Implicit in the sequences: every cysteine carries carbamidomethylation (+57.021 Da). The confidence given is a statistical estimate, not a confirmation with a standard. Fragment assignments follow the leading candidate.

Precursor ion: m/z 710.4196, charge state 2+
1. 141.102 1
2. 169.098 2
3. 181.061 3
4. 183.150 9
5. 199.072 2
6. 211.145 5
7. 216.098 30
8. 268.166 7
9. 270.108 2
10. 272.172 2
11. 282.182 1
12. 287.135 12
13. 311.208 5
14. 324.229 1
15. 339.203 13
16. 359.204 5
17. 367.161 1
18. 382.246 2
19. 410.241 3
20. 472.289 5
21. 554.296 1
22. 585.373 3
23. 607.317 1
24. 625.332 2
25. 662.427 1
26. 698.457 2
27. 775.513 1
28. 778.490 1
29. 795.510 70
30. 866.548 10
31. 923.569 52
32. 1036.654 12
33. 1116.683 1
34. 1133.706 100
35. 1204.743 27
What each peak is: internal AP-CO at 141.102; internal AP at 169.098; internal PL-CO at 183.150; b2-NH3 at 199.072; internal PL at 211.145; b2 at 216.098; internal PLG at 268.166; b3-NH3 at 270.108; y2 at 272.172; internal APL at 282.182; b3 at 287.135; internal PLI at 324.229; internal APLG at 339.203; y3 at 359.204; b4-NH3 at 367.161; internal QAPL at 410.241; y4 at 472.289; b6 at 554.296; y5 at 585.373; b7-H2O at 607.317; b7 at 625.332; y6 at 698.457; y7-NH3 at 778.490; y7 at 795.510; y8 at 866.548; y9 at 923.569; y10 at 1036.654; y11-NH3 at 1116.683; y11 at 1133.706; y12 at 1204.743
Possible peptides:
1. SQAPLGAPLILSPR, 99%
PTMs: none
Chemical formula: C64H110N18O18
Theoretical neutral mass: 1418.8245 Da
Explained intensity: 97%
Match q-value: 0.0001
From protein: Protein held out wings isoform X1 (LOC113496871, A0A7E5VUM9)
Location: 254-267
Organism: Trichoplusia ni
Neutral mass: 1418.825 Da

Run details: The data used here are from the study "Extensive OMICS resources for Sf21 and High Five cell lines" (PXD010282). The study covers Spodoptera frugiperda and Trichoplusia ni. Sample details: strain: High Five; material: cells; extract: tryptic peptides, high pH reversed-phase prefractionated; method: MaxQuant Andromeda peak list, HCD FTMS. The protein sample was treated with trypsin for digestion. Processing: isotope clusters collapsed and converted to charge 1; other peaks left as measured.